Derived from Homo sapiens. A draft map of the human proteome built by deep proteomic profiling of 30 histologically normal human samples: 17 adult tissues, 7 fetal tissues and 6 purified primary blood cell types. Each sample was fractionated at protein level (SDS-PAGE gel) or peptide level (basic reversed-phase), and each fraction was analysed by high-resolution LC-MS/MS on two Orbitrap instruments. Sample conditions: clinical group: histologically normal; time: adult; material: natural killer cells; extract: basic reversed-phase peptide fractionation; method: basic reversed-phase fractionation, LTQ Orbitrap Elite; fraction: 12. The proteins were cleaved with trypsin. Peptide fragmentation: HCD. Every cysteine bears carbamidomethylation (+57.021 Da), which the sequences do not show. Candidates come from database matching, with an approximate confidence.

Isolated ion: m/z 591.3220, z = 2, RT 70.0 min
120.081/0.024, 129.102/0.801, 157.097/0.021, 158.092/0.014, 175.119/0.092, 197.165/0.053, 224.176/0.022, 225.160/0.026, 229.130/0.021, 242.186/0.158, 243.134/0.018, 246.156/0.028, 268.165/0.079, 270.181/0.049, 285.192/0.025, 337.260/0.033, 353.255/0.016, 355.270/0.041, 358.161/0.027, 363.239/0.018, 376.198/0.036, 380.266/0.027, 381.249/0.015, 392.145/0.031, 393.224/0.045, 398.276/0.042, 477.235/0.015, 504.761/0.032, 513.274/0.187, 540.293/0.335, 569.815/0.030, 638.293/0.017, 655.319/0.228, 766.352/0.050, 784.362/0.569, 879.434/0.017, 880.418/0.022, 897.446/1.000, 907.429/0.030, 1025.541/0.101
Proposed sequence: [+43.0058]-LKLEDFFAR (0.99)
Mass error: +4.6 ppm
Matched intensity: 92%
Bonds covered: 8 of 8
Protein match: Glucose-6-phosphate 1-dehydrogenase (G6PD, P11413)
Protein's organism: Homo sapiens
Measured neutral mass: 1180.629 Da
Order taken from the database: none
Labelled peaks: 120.081: imm F | 129.102: a1 | 157.097: b1 | 158.092: y1-NH3 | 175.119: y1 | 229.130: y2-NH3 | 242.186: int. KL | 243.134: int. LE | 246.156: y2 | 268.165: b2-NH3 | 285.192: b2 | 358.161: int. LED | 376.198: y3-NH3 | 380.266: b3-H2O | 381.249: b3-NH3 | 392.145: int. EDF | 393.224: y3 | 398.276: b3 | 504.761: y8-NH3++ | 513.274: y8++ | 540.293: y4 | 638.293: y5-NH3 | 655.319: y5 | 766.352: y6-H2O | 784.362: y6 | 879.434: y7-H2O | 880.418: y7-NH3 | 897.446: y7 | 1025.541: y8